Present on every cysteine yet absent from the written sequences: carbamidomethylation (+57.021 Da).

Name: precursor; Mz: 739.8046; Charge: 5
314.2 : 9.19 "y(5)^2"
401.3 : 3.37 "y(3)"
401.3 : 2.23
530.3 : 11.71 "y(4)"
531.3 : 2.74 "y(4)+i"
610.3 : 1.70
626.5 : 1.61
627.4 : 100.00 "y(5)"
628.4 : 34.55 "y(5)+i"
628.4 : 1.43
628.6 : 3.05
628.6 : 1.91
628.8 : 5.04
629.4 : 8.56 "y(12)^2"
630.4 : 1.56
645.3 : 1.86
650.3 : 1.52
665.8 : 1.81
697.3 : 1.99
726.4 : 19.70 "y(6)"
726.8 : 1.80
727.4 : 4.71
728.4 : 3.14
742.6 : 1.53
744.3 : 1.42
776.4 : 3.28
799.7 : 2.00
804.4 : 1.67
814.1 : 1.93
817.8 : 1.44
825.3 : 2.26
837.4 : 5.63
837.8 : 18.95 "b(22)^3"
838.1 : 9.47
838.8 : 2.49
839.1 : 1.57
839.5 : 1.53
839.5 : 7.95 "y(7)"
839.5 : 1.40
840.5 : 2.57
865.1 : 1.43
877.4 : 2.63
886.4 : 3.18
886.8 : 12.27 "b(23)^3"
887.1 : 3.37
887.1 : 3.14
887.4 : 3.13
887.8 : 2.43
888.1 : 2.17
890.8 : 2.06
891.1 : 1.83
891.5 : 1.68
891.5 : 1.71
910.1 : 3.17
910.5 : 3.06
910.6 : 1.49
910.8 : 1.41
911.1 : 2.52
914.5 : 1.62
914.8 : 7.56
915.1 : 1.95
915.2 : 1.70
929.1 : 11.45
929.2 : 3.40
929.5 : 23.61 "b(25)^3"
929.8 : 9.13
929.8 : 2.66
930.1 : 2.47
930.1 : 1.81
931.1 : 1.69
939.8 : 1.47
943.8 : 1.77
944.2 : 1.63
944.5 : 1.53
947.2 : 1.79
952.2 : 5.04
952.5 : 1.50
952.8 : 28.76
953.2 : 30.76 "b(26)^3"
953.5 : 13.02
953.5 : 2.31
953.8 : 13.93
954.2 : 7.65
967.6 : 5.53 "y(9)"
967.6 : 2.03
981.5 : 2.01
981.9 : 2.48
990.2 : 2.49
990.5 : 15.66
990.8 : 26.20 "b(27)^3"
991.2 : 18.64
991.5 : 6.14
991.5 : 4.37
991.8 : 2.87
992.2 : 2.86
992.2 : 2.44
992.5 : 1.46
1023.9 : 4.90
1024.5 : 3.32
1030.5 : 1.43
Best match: DPNALERFRVSEVFHGRLAMLAFAGALVPELLR
Estimated probability: 0.90
Molecular formula: C168H268N48O44S; Calculated monoisotopic mass: 3693.9930 Da; Precursor mass error: -1.7 ppm; Intensity explained: 50%; Bonds covered: 10 of 32; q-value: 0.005

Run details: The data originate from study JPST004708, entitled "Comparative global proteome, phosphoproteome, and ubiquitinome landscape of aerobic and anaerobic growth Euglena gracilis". Sample: Euglena gracilis. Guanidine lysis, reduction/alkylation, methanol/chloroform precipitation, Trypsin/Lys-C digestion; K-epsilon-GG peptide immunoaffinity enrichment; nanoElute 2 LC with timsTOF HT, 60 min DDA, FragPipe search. Experimental condition: strain: NIES-48; material: cells; treatment: anaerobic (sealed, dark, no shaking, 2 days); medium: nitrogen-free modified Cramer-Myers medium pH 3.5; extract: K-epsilon-GG ubiquitin remnant peptide enrichment; method: timsTOF HT, 60 min gradient, DDA. Protein cleavage by trypsin. Low-resolution MS/MS; allow 0.5 m/z on fragment masses.